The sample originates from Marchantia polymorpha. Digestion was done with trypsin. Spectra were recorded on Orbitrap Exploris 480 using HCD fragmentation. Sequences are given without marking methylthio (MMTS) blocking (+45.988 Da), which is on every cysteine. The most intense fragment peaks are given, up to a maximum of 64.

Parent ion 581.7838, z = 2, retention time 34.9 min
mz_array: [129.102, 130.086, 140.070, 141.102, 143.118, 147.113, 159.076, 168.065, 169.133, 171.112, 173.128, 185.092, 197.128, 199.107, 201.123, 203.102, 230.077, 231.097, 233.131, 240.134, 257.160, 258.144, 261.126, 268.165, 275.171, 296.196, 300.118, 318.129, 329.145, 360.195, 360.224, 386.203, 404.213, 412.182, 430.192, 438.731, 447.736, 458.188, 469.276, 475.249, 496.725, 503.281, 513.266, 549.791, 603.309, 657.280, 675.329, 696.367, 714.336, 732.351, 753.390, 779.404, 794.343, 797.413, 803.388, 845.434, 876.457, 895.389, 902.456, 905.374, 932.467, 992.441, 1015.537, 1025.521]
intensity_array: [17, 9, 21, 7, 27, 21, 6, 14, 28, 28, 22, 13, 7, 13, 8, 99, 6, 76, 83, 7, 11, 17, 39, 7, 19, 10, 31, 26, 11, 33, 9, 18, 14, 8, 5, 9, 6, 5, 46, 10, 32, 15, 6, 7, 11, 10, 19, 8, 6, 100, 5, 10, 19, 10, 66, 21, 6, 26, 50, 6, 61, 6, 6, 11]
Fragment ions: 147.113 y1 +K | 275.171 y2 +Q | 404.213 y3 +E | 503.281 y4 +V | 675.329 y6 +GD | 732.351 y7 +G | 845.434 y8 +L | 932.467 y9 +S | 231.097 b2 +TE | 318.129 b3 +S | 129.102 y1-H2O | 130.086 y1-NH3 | 257.160 y2-H2O | 258.144 y2-NH3 | 386.203 y3-H2O | 714.336 y7-H2O | 300.118 b3-H2O | 203.102 a2 | 143.118 internal LG-CO | 171.112 internal LG | 173.128 internal SL-CO | 201.123 internal SL | 230.077 internal GGD | 329.145 internal GGDV
Top candidate: TESLGGDVEQK
How sure: confident, 99%
Modifications: none; Molecular formula: C47H79N13O21; Error: +1.5 ppm; Explained intensity: 50%; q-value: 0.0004; Residues the ladder does not order: T1-E2, G6-D7